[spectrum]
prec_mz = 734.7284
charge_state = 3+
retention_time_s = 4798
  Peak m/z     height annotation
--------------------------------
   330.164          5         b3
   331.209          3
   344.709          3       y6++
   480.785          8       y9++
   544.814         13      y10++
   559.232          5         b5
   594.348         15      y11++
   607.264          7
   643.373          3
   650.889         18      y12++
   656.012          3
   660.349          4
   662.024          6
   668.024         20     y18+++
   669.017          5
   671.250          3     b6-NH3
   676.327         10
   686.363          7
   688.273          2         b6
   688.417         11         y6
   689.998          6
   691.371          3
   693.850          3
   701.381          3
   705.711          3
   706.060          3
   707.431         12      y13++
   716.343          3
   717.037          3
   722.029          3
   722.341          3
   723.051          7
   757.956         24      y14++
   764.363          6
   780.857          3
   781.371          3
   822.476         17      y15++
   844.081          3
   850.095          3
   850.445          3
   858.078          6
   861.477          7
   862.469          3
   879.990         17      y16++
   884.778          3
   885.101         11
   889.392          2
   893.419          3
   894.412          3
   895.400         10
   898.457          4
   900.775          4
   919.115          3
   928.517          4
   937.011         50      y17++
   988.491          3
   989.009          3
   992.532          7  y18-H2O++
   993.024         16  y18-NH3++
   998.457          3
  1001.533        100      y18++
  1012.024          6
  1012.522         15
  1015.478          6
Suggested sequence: SLENDETLLVQSGKPVGIFR
How sure: confident
Theoretical neutral mass: 2201.1692 Da
Error: -2.6 ppm
Matched intensity: 63%
Backbone bonds with an ion: 11 of 19
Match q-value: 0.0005
Neutral mass: 2201.163 Da
Order taken from the database: S1-L2, S12-K14, P15-R20

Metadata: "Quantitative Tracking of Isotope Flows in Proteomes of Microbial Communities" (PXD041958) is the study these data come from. Chemoautotrophic acid mine drainage biofilms grown in laboratory bioreactors with (15NH4)2SO4 as nitrogen source; whole-cell protein extract digested and analysed by LC-MS/MS on an LTQ Orbitrap Velos with Orbitrap MS2. Experimental condition: organism: acid mine drainage microbial community; material: biofilm; time: time point 0; setting: laboratory bioreactor, 40 °C, aerobic. Digestion: trypsin. Acquisition: CID on LTQ Orbitrap Velos.